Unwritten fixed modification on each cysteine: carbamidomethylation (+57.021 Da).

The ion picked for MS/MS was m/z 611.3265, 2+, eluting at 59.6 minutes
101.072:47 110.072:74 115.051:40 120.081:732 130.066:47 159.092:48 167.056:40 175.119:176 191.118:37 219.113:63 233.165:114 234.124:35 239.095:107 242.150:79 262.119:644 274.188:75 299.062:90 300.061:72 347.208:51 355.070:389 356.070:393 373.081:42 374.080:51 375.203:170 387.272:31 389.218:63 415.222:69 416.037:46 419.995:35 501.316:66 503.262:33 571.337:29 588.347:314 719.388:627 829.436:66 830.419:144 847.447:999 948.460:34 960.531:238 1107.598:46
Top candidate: (carb)-AFIQMSNLVR 99%
PTMs: carbamylation on the N-terminus; Theoretical neutral mass: 1220.6336 Da; Matched intensity: 74%; Backbone bonds with an ion: 9 of 9; Protein: Zinc finger protein 569 (ZNF569, Q5MCW4); Protein positions: 446-455; Order not fixed by the main ion series: none
Identified fragments: [(847.447, "y7"), (120.081, "immonium F"), (262.119, "b2"), (719.388, "y6"), (588.347, "y5"), (960.531, "y8"), (175.119, "y1"), (375.203, "b3"), (830.419, "y7-NH3"), (242.150, "internal-IQ"), (274.188, "y2"), (415.222, "y7-H2O(2+)"), (829.436, "y7-H2O"), (501.316, "y4"), (389.218, "internal-FIQ"), (347.208, "a3"), (101.072, "immonium Q"), (1107.598, "y9"), (115.051, "b1"), (234.124, "a2"), (948.460, "b8"), (503.262, "b4"), (387.272, "y3")]

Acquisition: The sample was taken from Homo sapiens. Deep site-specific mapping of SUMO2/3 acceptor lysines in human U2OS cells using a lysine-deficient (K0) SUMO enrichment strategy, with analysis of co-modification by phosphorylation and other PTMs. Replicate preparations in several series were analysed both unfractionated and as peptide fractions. Sample conditions: strain: U2OS; material: cells; method: Q Exactive HF; fraction: F6. The peptides come from proteins digested with trypsin. The peptide ions were fragmented by HCD.